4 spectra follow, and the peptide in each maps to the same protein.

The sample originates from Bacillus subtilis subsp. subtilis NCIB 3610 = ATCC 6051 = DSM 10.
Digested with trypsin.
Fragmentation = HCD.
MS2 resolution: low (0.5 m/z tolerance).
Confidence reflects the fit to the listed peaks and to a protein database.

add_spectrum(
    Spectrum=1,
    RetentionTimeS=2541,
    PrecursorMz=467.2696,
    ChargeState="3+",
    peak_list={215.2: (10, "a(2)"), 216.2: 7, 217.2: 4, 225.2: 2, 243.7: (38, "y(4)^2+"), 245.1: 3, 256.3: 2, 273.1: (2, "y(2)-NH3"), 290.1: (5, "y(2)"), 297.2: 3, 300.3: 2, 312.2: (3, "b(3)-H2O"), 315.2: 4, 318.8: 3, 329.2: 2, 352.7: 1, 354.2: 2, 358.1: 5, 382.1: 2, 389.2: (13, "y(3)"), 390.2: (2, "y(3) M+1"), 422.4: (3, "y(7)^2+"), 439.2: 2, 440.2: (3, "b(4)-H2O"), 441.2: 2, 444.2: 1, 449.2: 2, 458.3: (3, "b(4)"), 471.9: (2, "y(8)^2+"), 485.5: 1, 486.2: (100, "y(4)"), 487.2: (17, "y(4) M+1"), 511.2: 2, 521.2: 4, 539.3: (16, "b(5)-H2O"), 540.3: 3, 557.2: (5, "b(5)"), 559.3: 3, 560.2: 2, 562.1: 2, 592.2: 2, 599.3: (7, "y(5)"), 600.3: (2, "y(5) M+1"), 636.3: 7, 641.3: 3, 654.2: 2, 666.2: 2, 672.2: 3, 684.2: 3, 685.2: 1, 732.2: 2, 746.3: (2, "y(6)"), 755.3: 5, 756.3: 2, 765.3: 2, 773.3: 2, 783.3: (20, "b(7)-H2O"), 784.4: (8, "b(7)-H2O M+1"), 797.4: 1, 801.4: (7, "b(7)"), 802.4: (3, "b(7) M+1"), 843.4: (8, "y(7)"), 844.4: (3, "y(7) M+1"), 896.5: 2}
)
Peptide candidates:
  EISKVPFLPVDR (very strong, 99%)

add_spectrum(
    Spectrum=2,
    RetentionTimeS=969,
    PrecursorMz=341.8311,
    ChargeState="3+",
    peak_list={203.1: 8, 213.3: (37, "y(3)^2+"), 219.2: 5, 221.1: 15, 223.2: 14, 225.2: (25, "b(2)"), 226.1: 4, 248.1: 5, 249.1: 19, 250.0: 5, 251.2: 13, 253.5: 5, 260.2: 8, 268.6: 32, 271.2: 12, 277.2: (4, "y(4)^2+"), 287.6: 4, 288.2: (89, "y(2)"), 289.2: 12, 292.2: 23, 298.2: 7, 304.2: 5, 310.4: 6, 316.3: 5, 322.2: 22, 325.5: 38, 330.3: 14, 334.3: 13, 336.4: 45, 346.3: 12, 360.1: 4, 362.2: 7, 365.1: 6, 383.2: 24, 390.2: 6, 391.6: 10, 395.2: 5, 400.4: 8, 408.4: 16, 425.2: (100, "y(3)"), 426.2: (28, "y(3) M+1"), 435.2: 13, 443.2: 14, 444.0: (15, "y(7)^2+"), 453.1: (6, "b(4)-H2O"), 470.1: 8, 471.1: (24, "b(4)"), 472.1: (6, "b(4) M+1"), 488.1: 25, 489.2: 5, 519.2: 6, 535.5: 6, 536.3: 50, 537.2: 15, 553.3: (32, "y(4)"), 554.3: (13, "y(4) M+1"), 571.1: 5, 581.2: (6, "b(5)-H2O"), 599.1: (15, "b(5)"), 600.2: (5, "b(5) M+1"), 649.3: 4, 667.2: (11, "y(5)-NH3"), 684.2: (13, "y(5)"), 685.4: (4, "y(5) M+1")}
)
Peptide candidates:
  HSDMQHIR (very strong, 99%)

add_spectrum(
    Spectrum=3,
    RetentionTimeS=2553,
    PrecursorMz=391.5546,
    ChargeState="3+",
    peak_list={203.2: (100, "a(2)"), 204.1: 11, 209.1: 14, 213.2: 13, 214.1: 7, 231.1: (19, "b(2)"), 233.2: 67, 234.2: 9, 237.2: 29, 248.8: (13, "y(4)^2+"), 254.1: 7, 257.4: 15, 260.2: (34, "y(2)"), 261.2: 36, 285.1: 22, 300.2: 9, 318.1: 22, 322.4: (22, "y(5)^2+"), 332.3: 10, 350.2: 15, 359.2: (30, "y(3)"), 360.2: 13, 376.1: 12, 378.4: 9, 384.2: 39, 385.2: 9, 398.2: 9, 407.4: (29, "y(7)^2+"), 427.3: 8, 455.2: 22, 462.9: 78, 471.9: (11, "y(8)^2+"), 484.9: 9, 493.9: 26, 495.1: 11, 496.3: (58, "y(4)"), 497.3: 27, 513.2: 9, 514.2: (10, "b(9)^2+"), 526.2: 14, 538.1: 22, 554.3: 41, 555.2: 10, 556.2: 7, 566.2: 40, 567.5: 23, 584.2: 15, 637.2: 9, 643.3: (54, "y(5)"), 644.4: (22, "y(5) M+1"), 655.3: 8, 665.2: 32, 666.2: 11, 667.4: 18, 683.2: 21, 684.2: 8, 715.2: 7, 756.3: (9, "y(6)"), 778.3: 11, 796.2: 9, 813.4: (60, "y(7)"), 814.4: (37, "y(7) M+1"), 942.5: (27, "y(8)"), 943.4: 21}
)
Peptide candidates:
  VMEGLFHVIK (very strong, 99%)

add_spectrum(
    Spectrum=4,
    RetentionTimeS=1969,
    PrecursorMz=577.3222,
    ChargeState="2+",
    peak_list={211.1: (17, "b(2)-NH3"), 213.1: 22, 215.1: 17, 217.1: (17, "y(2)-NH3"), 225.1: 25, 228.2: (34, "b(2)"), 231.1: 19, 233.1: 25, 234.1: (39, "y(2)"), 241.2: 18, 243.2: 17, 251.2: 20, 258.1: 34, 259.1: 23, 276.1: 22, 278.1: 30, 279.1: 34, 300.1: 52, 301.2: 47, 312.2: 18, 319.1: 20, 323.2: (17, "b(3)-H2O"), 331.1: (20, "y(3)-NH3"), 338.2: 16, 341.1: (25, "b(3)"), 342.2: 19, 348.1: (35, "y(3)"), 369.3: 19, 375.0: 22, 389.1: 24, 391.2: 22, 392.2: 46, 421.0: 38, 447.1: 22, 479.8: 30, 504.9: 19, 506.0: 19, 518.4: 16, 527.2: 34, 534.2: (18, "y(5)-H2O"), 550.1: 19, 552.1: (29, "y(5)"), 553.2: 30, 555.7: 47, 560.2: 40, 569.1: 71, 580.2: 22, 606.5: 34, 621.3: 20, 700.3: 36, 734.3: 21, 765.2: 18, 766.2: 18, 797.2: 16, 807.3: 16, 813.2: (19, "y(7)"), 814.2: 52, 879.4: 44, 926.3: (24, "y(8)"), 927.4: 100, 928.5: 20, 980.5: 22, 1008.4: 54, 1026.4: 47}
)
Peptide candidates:
  KVINFGFNSK (strong, 95%)

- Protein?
  3-oxo-glucose-6-phosphate:glutamate aminotransferase (ntdA, O07566).

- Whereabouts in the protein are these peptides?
  EISKVPFLPVDR (63-74), HSDMQHIR (202-209), KVINFGFNSK (285-294), VMEGLFHVIK (427-436).

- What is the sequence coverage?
  9% (40 of 441 residues).